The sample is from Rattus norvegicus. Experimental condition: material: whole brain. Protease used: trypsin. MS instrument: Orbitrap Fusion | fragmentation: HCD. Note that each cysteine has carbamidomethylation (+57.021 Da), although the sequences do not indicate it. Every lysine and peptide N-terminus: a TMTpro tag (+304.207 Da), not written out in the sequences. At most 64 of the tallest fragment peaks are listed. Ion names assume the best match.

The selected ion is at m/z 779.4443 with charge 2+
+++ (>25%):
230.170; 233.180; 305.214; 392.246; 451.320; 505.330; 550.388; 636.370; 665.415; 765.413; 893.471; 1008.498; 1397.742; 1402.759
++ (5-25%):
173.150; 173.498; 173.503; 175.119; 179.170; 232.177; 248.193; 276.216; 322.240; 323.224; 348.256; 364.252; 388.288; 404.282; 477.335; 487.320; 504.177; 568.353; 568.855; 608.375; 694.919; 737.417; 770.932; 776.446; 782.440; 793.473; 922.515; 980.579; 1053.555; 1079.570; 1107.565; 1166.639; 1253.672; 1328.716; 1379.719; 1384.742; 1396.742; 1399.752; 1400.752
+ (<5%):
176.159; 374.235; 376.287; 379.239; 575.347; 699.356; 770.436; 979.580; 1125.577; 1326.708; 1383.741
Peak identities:
y1 +K	451.32
y2 +V	550.39
y3 +D	665.42
y4 +Q	793.47
y5 +E	922.52
y6 +M	1053.56
y7 +L	1166.64
b1 +S	392.25
b2 +L	505.33
b3 +M	636.37
b4 +E	765.41
b5 +Q	893.47
b6 +D	1008.50
b7 +V	1107.57
y4-17	776.45
b2-18	487.32
a1	364.25
a2	477.34
a3	608.38
a4	737.42
a7	1079.57
parent-18(2+)	770.44
parent-17(2+)	770.93
int. MEQD	504.18
whole tag	305.21
Peptide call: SLMEQDVK - confident
PTMs: only the fixed ones
Molecular formula: C55[13C]14H118N12[15N]4O21S
Precursor error: +0.7 ppm
Intensity explained: 61%
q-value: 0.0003
Taxon: Rattus norvegicus
Precursor neutral mass: 1556.874 Da
Order taken from the database: none